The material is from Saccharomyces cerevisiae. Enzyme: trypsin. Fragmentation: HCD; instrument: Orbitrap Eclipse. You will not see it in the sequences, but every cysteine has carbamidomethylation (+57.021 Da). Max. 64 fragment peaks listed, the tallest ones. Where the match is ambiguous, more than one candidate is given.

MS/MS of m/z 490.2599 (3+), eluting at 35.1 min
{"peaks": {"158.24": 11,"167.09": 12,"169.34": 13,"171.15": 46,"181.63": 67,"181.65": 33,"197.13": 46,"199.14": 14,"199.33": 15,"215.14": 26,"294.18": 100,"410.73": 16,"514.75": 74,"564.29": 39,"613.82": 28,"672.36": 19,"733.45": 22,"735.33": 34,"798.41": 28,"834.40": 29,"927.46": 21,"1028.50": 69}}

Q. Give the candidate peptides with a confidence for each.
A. EIVVTENKFDFK
Estimated probability: 0.99

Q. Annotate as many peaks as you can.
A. 215.14 is a2; 294.18 is y2; 514.75 is y8 2+; 564.29 is y9 2+; 613.82 is y10 2+; 798.41 is y6; 927.46 is y7; 1028.50 is y8